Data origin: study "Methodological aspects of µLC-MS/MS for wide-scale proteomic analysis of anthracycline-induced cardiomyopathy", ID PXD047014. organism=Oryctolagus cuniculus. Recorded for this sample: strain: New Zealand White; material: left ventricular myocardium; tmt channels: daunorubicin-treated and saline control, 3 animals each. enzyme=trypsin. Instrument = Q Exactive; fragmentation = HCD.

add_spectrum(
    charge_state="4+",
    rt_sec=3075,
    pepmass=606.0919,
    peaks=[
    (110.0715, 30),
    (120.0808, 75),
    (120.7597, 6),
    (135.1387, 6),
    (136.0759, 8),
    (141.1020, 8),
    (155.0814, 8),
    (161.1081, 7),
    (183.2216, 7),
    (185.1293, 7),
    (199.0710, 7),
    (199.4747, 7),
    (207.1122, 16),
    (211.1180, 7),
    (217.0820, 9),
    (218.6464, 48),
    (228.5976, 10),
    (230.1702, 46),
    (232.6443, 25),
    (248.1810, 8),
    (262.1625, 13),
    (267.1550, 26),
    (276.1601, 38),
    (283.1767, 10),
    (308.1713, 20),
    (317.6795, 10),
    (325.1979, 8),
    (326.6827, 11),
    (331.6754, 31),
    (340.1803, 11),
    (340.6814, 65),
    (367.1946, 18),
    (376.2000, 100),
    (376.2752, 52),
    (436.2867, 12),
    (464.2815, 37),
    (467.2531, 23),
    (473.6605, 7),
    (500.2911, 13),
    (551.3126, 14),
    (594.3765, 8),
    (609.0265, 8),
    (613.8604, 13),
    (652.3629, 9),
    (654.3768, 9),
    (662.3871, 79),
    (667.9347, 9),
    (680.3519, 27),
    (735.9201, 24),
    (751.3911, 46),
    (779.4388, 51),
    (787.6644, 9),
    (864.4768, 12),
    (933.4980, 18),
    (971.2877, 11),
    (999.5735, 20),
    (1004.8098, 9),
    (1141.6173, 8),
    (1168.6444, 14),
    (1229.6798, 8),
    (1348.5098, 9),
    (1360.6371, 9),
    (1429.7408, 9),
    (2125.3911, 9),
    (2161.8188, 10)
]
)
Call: [TMT6plex]-PHSEALSFPARPGGQGNIK[TMT6plex]
Confidence: very high
Matched intensity: 73%
Protein: Heat shock protein beta-7 (HSPB7, G1T039)
Residues: 58-76
Species: Oryctolagus cuniculus
Precursor neutral mass: 2420.338 Da
Order not fixed by the main ion series: P1-H2, A10-R11, P12-I18
Ions assigned:
376.2752: y1
999.5735: y8
500.2911: y8(2+)
613.8604: y10(2+)
662.3871: y11(2+)
735.9201: y12(2+)
779.4388: y13(2+)
464.2815: b2
232.6443: b2(2+)
551.3126: b3
276.1601: b3(2+)
680.3519: b4
340.6814: b4(2+)
751.3911: b5
376.2000: b5(2+)
864.4768: b6
267.1550: b3-H2O(2+)
331.6754: b4-H2O(2+)
367.1946: b5-H2O(2+)
933.4980: b7-H2O
467.2531: b7-H2O(2+)
436.2867: a2
652.3629: a4
155.0814: int. PG
185.1293: int. AL
199.0710: int. SE-H2O
217.0820: int. SE
325.1979: int. PAR
110.0715: immonium H
120.0808: immonium F
230.1702: whole tag